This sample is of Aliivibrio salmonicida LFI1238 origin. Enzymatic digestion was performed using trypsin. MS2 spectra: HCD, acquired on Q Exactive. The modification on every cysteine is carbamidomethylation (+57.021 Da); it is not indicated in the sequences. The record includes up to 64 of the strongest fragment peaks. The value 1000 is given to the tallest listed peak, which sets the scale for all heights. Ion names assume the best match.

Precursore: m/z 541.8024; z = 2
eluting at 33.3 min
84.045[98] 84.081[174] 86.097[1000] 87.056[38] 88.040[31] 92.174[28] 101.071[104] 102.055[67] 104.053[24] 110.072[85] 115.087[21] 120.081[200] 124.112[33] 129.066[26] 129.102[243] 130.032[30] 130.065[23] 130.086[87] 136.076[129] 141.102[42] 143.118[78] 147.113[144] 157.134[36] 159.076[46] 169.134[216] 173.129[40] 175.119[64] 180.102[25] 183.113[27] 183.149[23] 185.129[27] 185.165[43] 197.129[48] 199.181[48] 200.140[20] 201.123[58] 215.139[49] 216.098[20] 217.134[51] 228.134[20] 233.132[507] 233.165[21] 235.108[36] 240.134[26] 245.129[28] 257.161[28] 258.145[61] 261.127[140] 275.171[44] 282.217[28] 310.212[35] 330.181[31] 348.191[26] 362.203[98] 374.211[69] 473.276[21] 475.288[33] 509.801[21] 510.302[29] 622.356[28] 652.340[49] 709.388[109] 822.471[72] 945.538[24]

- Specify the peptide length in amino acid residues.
  The peptide has 9 residues.

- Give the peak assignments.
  {"84.05": "imm. Q-NH3", "84.08": "imm. K-NH3", "86.10": "imm. L/I", "101.07": "imm. Q", "104.05": "imm. M", "120.08": "imm. F", "129.10": "y1-H2O", "130.09": "y1-NH3", "147.11": "y1", "173.13": "int. IS-CO", "183.11": "int. IS-H2O", "197.13": "b2-CH4SO", "201.12": "int. IS", "216.10": "int. SQ", "233.13": "a2", "235.11": "int. SF", "257.16": "y2-H2O", "258.15": "y2-NH3", "261.13": "b2", "275.17": "y2", "310.21": "b3-CH4SO", "330.18": "int. ISF-H2O", "348.19": "int. ISF", "362.20": "y3", "374.21": "b3", "475.29": "y4", "509.80": "precursor-CH4SO++", "622.36": "y5", "709.39": "y6", "822.47": "y7"}

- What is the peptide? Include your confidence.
  M[Oxidation]IISFLSQK (confidence 99%)

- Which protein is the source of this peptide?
  DNA-binding protein, putative plasmid partition protein (VSAL_p320_08, B6ET51), residues 6 to 14.

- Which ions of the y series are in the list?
  y1, y2, y3, y4, y5, y6 and y7.